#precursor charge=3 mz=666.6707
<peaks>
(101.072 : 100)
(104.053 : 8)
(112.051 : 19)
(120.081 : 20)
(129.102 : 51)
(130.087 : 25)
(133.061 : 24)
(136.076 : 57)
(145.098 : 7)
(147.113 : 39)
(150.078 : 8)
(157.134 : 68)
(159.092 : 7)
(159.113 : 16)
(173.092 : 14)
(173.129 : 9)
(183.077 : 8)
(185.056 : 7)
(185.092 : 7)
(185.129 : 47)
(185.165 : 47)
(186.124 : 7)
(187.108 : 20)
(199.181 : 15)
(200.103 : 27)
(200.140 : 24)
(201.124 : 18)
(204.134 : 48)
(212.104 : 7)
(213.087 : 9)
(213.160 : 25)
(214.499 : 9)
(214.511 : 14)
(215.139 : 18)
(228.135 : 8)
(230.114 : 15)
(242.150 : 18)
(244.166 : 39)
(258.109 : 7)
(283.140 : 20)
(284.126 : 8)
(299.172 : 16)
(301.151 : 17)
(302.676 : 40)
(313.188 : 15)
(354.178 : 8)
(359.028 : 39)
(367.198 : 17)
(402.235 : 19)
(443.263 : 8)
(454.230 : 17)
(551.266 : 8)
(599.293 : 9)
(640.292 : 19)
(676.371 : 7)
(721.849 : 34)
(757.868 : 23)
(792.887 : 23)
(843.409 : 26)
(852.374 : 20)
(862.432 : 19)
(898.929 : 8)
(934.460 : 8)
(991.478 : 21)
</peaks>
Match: IAQTAAGYTLRPDGESYGK
Confidence: confident, 99%
Modified residues: none
Chemical formula: C87H136N24O30
Theoretical neutral mass: 1996.9854 Da
Matched intensity: 52%
Observed mass: 1996.990 Da
Marked peaks: y1 +K at 147.113 | y2 +G at 204.134 | y3 +Y at 367.198 | y4 +S at 454.230 | y6 +GE at 640.292 | y8 +PD at 852.374 | y13(2+) at 721.849 | y15(2+) +AA at 792.887 | y16(2+) +T at 843.409 | b2 +IA at 185.129 | b3 +Q at 313.188 | y1-H2O at 129.102 | y1-NH3 at 130.087 | y2-H2O at 186.124 | y2-NH3 at 187.108 | y17-NH3(2+) at 898.929 | a2 at 157.134 | AAG internal at 200.103 | AQT-H2O internal at 283.140 | AQT internal at 301.151 | immonium Q at 101.072 | immonium Y at 136.076

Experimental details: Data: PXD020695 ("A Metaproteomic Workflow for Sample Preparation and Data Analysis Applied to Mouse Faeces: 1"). Sample conditions: organism: mouse gut metagenome; material: faeces. Proteins were cut into peptides with trypsin. The instrument in this experiment was Q Exactive HF; ions were fragmented by HCD.